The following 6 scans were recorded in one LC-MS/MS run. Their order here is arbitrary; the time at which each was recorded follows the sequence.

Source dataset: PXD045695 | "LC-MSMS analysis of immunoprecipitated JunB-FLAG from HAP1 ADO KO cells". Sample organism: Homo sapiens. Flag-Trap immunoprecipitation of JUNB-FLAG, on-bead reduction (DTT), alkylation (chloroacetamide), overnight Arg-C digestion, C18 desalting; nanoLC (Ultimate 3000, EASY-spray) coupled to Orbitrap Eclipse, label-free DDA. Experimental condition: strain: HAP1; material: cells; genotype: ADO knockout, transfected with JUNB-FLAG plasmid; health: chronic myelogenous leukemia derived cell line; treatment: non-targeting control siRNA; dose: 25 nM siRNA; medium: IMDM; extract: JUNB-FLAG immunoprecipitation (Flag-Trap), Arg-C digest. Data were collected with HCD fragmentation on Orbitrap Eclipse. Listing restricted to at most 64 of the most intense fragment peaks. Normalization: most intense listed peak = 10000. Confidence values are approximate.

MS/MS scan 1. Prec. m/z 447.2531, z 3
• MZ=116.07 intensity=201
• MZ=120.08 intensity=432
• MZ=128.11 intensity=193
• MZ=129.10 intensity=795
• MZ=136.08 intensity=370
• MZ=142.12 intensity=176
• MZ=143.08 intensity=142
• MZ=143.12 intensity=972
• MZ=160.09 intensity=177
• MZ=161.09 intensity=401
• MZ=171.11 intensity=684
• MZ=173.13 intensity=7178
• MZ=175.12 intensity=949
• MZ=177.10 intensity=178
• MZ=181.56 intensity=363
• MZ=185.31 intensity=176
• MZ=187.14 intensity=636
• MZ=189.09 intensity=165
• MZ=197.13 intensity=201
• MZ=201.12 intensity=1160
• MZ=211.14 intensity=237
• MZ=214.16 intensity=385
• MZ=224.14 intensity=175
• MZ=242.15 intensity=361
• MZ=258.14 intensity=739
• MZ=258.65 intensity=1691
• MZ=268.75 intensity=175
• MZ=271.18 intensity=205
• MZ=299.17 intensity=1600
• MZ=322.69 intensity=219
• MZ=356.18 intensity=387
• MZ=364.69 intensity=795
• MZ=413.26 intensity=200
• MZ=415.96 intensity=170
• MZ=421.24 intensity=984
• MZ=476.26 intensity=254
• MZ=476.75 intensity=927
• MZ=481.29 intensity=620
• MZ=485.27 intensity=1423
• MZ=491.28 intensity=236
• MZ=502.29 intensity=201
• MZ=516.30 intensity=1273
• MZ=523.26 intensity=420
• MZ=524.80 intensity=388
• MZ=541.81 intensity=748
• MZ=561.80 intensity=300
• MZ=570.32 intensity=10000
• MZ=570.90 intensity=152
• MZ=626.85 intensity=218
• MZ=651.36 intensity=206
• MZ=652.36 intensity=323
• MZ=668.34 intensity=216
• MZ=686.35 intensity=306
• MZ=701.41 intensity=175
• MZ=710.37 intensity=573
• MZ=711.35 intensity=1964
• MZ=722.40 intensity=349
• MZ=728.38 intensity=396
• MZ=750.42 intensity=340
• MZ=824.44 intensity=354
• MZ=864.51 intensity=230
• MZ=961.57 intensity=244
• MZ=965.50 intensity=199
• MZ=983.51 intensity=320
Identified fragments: 175.12: y1; 516.30: y4; 258.65: y4++; 728.38: y6; 364.69: y6++; 421.24: y7++; 485.27: y8++; 541.81: y9++; 570.32: y10++; 201.12: b2; 258.14: b3; 710.37: y6-H2O; 711.35: y6-NH3; 356.18: y6-NH3++; 476.26: y8-H2O++; 476.75: y8-NH3++; 561.80: y10-NH3++; 173.13: a2; 143.12: internal LG-CO; 171.11: internal LG; 211.14: internal LP; 214.16: internal LQ-CO; 242.15: internal LQ; 299.17: internal GLQ
Candidate: SLGLQLPDGQRR
How sure: confident, 99%
tR = 37.1 min

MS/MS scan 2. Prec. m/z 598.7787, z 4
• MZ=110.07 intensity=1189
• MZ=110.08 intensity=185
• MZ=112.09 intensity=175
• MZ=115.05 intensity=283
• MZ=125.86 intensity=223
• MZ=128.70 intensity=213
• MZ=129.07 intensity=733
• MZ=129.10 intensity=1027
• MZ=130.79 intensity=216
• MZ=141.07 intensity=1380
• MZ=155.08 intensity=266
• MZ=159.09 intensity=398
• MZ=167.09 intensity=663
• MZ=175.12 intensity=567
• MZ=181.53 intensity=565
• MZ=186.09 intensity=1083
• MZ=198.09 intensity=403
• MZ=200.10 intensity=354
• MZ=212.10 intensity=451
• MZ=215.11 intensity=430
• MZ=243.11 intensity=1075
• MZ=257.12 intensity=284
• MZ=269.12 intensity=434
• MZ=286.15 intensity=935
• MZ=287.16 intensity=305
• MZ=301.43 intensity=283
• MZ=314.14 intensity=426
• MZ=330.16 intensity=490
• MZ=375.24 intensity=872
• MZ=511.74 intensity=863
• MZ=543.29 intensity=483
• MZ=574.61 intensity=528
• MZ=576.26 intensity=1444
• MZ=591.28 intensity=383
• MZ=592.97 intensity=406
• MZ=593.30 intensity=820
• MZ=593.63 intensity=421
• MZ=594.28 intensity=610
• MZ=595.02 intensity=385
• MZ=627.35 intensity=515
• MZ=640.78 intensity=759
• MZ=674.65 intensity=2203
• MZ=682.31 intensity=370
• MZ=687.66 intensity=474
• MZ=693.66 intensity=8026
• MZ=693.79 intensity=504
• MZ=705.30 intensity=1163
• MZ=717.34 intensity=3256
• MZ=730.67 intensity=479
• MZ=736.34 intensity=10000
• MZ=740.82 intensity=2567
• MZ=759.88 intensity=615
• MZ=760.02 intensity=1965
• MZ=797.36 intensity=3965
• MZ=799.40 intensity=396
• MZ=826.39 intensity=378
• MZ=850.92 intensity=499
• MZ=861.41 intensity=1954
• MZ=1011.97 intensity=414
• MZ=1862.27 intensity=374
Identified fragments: 175.12: y1; 375.24: y3; 511.74: y8++; 576.26: y9++; 640.78: y10++; 705.30: y11++; 740.82: y12++; 797.36: y13++; 861.41: y14++; 574.61: y14+++; 674.65: y17+++; 693.66: y18+++; 717.34: y19+++; 736.34: y20+++; 760.02: y21+++; 115.05: b2; 186.09: b3; 243.11: b4; 314.14: b5; 215.11: a4; 286.15: a5; 594.28: p-H2O++++; 129.07: internal GA; 200.10: internal AGA; 112.09: imm. R-NH3; 159.09: imm. W
Candidate: GGAGAGGGWKLAEEESC(+57.02)REDVTR
How sure: confident, 99%
tR = 33.3 min

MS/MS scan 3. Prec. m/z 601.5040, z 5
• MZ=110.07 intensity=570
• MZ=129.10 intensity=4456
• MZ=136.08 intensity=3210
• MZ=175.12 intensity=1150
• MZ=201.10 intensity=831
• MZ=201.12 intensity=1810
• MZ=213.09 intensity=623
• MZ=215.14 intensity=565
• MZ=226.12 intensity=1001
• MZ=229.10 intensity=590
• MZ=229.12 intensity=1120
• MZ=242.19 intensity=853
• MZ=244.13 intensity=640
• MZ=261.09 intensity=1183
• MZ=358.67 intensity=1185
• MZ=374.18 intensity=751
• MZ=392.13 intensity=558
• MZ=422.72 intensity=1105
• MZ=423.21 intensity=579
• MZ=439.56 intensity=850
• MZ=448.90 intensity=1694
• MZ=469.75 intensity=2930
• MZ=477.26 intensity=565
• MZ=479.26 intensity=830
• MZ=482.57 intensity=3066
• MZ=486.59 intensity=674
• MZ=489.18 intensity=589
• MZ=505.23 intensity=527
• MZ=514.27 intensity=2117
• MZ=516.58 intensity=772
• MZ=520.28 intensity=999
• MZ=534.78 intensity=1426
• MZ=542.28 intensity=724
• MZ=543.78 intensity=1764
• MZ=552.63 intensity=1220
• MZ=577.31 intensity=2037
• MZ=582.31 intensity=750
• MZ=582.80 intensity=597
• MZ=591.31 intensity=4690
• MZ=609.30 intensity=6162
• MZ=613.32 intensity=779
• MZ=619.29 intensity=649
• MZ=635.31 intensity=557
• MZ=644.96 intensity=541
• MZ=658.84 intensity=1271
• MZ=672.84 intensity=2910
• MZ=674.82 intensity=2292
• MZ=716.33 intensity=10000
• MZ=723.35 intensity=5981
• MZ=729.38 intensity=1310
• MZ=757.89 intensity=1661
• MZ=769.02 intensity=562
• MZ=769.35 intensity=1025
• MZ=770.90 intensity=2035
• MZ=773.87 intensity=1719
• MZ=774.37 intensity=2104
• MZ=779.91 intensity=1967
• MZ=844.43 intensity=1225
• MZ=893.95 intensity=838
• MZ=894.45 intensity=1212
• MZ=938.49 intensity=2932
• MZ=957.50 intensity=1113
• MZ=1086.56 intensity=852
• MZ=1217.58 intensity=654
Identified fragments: 175.12: y1; 505.23: y5; 716.33: y7; 358.67: y7++; 844.43: y8; 422.72: y8++; 957.50: y9; 479.26: y9++; 1086.56: y10; 543.78: y10++; 1217.58: y11; 609.30: y11++; 674.82: y12++; 723.35: y13++; 482.57: y13+++; 773.87: y14++; 769.02: y20+++; 244.13: b2; 591.31: b10++; 672.84: b11++; 448.90: b11+++; 729.38: b12++; 486.59: b12+++; 779.91: b13++; 520.28: b13+++; 552.63: b14+++; 893.95: b15++; 534.78: y10-H2O++; 226.12: b2-H2O; 514.27: b9-NH3++; 582.31: b10-H2O++; 582.80: b10-NH3++; 770.90: b13-H2O++; 215.14: internal TL; 242.19: internal LK; 261.09: internal ME; 374.18: internal MEL; 392.13: internal MME; 489.18: internal PMME; 110.07: imm. H; 136.08: imm. Y; 769.35: y20+++ iso1; 774.37: y14++ iso1; 894.45: b15++ iso1
Candidate: DKTLKIC(+57.02)ANHYITPMMELKPNAGSDR
How sure: confident, 99%
tR = 44.0 min

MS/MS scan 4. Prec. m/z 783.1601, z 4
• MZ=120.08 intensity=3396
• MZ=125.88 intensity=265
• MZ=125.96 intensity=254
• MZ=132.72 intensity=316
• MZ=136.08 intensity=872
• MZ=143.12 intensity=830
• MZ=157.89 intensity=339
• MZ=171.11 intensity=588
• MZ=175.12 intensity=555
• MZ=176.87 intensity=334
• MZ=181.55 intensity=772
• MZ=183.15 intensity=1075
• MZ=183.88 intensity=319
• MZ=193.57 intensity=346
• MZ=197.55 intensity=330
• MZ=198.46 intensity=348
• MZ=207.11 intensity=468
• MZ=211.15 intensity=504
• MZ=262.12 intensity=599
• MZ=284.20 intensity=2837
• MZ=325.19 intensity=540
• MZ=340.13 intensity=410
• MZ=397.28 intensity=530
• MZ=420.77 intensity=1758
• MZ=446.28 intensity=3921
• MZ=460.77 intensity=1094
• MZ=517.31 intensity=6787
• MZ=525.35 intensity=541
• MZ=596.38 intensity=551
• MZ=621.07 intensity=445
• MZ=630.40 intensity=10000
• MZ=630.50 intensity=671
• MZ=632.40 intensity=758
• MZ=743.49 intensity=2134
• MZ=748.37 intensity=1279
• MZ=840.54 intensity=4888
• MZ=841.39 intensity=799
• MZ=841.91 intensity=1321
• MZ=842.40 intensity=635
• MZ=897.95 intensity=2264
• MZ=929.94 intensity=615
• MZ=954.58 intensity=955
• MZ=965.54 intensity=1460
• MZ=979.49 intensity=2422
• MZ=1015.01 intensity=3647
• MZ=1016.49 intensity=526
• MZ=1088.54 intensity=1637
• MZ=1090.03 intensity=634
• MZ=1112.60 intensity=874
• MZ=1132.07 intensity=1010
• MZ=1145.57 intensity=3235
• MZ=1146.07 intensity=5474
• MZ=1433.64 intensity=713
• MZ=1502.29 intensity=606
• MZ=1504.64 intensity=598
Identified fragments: 175.12: y1; 446.28: y4; 517.31: y5; 630.40: y6; 743.49: y7; 840.54: y8; 420.77: y8++; 954.58: y9; 171.11: b2; 284.20: b3; 397.28: b4; 525.35: b5; 596.38: b6; 1112.60: b11; 748.37: b14++; 897.95: b16++; 979.49: b17++; 1015.01: b18++; 1088.54: b19++; 1145.57: b20++; 143.12: a2; 183.15: internal PL-CO; 211.15: internal PL; 262.12: internal FN; 325.19: internal NPL; 120.08: imm. F; 136.08: imm. Y; 1146.07: b20++ iso1
Candidate: GILLQAASDKDMHDWLYAFNPLLAGTIR
How sure: confident, 99%
tR = 68.8 min

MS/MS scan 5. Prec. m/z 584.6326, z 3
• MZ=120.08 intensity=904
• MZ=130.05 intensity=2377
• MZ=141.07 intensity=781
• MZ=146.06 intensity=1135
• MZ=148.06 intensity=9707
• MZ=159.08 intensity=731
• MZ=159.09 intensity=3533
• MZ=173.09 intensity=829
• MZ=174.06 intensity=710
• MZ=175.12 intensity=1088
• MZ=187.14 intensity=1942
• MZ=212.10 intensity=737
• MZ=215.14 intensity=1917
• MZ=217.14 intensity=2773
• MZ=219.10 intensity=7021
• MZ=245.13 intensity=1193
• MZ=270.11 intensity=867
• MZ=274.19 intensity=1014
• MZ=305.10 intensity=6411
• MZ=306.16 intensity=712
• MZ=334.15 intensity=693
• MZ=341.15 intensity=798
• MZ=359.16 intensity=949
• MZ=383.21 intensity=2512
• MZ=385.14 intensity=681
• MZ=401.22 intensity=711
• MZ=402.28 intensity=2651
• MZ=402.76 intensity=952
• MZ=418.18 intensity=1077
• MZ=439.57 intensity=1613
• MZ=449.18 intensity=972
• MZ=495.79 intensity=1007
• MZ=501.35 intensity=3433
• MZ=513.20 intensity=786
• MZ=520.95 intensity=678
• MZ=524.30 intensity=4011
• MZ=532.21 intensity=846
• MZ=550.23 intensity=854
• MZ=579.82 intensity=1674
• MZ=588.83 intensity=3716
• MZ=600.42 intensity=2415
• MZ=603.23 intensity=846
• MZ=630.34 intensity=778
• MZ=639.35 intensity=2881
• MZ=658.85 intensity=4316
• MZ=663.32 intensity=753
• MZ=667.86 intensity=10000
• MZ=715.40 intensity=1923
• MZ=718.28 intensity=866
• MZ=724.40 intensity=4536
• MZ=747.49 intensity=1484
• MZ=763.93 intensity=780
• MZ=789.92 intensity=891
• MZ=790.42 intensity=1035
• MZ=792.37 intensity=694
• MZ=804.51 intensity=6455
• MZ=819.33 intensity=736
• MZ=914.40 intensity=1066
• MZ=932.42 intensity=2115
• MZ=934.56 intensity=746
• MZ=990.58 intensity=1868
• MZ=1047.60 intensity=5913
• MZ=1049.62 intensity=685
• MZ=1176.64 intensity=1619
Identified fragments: 175.12: y1; 274.19: y2; 402.28: y3; 501.35: y4; 600.42: y5; 747.49: y6; 804.51: y7; 402.76: y7++; 990.58: y9; 495.79: y9++; 1047.60: y10; 524.30: y10++; 1176.64: y11; 588.83: y11++; 639.35: y12++; 667.86: y13++; 724.40: y14++; 789.92: y15++; 174.06: b1; 305.10: b2; 418.18: b3; 819.33: b8; 579.82: y11-H2O++; 630.34: y12-H2O++; 658.85: y13-H2O++; 715.40: y14-H2O++; 146.06: a1; 141.07: internal GT-H2O; 159.08: internal GT; 217.14: internal ML-CO; 245.13: internal ML; 120.08: imm. F; 790.42: y15++ iso1
Candidate: (+42.01)-MMLGTEGGEGFVVKVR
How sure: confident, 99%
tR = 63.6 min

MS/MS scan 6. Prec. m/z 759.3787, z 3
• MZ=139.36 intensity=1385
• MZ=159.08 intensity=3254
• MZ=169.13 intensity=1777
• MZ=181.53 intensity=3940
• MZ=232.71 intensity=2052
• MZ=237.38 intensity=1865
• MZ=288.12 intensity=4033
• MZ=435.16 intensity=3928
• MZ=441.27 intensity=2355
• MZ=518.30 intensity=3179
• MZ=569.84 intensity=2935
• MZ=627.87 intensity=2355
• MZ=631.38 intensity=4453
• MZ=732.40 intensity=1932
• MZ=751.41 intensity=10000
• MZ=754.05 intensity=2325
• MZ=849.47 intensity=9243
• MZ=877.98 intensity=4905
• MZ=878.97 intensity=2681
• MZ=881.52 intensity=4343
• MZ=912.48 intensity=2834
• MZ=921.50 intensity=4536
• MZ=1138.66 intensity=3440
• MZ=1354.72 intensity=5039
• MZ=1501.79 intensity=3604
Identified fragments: 518.30: y4; 631.38: y5; 881.52: y7; 1138.66: y10; 569.84: y10++; 1354.72: y12; 1501.79: y13; 751.41: y13++; 849.47: y15++; 877.98: y16++; 921.50: y17++; 159.08: b2; 288.12: b3; 435.16: b4; 912.48: y17-H2O++
Candidate: TGEM(+15.99)SGPVFTDSGIHIILRTE
How sure: confident, 99%
tR = 59.3 min